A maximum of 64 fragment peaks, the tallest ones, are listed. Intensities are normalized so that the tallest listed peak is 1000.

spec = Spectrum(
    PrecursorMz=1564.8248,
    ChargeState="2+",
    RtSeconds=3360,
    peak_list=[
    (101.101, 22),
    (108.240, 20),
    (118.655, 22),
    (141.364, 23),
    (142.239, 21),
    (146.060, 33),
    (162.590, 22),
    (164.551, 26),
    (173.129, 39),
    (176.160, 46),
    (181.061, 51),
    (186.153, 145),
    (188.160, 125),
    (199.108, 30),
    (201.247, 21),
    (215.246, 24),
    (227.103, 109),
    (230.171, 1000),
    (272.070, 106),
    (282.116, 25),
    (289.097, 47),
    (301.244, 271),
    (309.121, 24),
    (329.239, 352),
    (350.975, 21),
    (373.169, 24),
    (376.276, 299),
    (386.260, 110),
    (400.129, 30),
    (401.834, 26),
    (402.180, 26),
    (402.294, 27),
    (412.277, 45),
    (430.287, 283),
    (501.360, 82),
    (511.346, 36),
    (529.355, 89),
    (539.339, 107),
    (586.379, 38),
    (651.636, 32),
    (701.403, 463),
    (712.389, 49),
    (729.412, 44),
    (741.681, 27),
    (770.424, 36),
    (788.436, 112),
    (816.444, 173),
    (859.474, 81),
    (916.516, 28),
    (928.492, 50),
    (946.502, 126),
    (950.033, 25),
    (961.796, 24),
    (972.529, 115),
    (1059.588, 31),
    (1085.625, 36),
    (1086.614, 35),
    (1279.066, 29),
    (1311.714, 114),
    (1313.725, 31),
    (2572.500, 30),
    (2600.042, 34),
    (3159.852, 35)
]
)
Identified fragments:
mz,ion
376.276,y1 +K[TMT6plex]
539.339,y2 +Y
729.412,y3 +W[Trp->Kynurenin]
816.444,y4 +S
972.529,y6 +GV
1085.625,y7 +I
1311.714,y9 +PE
329.239,b1 +[TMT6plex]-V
430.287,b2 +T
529.355,b3 +V
586.379,b4 +G
701.403,b5 +D
788.436,b6 +S
859.474,b7 +A
946.502,b8 +S
1059.588,b9 +L
712.389,y3-NH3
412.277,b2-H2O
511.346,b3-H2O
770.424,b6-H2O
928.492,b8-H2O
301.244,a1
402.294,a2
501.360,a3
199.108,int TP
227.103,int PE
289.097,int QC[Carbamidomethyl]
373.169,int TVGD
402.180,int LQC[Carbamidomethyl]
230.171,whole tag
Possible identities:
* [TMT6plex]-VTVGDSASLQC[Carbamidomethyl]QLAGTPEIGVSW[Trp->Kynurenin]YK[TMT6plex] (0.90)
Monoisotopic mass: 3127.6265 Da
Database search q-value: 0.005
Source protein: Titin (Ttn, A2ASS6)
Residues: 8860-8884

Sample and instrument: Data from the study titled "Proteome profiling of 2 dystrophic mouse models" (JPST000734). This one is from Mus musculus. The sample: strain: C57BL/6 background; material: tibialis anterior muscle; health: mixed: healthy and Duchenne muscular dystrophy models; time: 80 weeks of age; multiplexed genotypes: wild type, mdx, mdx52 (3 mice each); fraction: IEF fraction 37. Peptides were produced with trypsin as the protease. Spectra were recorded on Q Exactive using HCD fragmentation.